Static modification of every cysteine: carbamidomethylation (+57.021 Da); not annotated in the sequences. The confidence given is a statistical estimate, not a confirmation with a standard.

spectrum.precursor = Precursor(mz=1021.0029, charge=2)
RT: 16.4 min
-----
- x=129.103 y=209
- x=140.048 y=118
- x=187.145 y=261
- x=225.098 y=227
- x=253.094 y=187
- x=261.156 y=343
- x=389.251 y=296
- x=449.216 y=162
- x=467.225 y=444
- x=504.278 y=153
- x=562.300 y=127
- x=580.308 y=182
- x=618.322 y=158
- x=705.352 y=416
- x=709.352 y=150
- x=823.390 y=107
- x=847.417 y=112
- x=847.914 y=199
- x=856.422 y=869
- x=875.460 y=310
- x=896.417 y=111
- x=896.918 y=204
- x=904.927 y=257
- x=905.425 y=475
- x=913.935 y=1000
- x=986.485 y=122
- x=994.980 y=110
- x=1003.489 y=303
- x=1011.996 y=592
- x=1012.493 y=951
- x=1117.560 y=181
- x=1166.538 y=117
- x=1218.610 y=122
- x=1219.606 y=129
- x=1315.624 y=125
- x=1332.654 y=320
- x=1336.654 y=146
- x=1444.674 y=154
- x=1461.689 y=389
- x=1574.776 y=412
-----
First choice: TIN(+0.98)HLENTNQGLSNDKNK
ID confidence: 0.99
Not ruled out: nothing close
Modifications: deamidation on N3; Monoisotopic mass: 2039.9872 Da; Mass error: +2.0 ppm; Explained intensity: 92%; Backbone bonds with an ion: 13 of 17; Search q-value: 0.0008; Source protein: Major antigen-like (LOC116302485, A0A6P8ILG1); Residues: 2460-2477; Precursor neutral mass: 2039.991 Da; Order not fixed by the main ion series: T1-I2, N9-Q10, G11-L12, N17-K18
Peak identities:
y2	261.156
y3	389.251
y4	504.278
y5	618.322
y6	705.352
y8	875.460
y10	1117.560
y11	1218.610
y12	1332.654
y13	1461.689
y14	1574.776
y15 2+	856.422
y16 2+	913.935
b4	467.225
b5	580.308
b6	709.352
b7	823.390
b10	1166.538
b12	1336.654
y1-H2O	129.103
y9-NH3	986.485
y12-NH3	1315.624
y13-NH3	1444.674
y15-H2O 2+	847.417
y15-NH3 2+	847.914
y16-H2O 2+	904.927
y16-NH3 2+	905.425
b4-H2O	449.216
b5-H2O	562.300
a2	187.145
p-H2O 2+	1011.996
p-NH3 2+	1012.493
internal N(+0.98)H-CO	225.098
internal N(+0.98)H	253.094
y11 iso1	1219.606

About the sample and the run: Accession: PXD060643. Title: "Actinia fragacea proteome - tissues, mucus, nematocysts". The sample material stems from Actinia fragacea. Recorded for this sample: extract: SDT buffer protein extract, trypsin digest. The sample was digested using trypsin. Fragmentation: HCD; instrument: Q Exactive HF.